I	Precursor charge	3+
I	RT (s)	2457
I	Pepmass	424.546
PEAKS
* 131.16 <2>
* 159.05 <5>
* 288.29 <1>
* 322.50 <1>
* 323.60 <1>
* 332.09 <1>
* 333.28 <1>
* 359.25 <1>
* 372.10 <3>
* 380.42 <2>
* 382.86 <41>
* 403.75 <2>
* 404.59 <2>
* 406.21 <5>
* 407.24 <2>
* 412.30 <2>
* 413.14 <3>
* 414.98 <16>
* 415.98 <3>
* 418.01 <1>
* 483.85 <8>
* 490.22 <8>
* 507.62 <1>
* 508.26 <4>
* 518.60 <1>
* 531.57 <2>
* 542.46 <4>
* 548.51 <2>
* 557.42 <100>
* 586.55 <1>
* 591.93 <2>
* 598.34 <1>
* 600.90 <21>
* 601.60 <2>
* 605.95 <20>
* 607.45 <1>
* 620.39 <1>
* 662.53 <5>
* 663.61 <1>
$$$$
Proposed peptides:
1) ASFSDVKENFK (0.99)
Mods: none
Elemental formula: C57H86N14O19
Calculated monoisotopic mass: 1270.6194 Da
Matched intensity: 69%
Cleavages seen: 4 of 10
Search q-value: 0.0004
Order not shown by the fragments: S4-D5, V6-K11
Ions assigned: 131.16 (a2) | 159.05 (b2) | 372.10 (y9³⁺) | 382.86 (y6²⁺) | 483.85 (y8²⁺) | 490.22 (b9²⁺ or b5-H2O) | 508.26 (b5) | 557.42 (y9²⁺) | 591.93 (y10-H2O²⁺) | 600.90 (y10²⁺)

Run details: The sample was prepared from Bacteroides thetaiotaomicron. The sample: strain: 3731. The protease here was trypsin. Instrument used: LTQ Orbitrap Classic. Fragmentation used: CID. Low-resolution MS/MS; allow 0.5 m/z on fragment masses.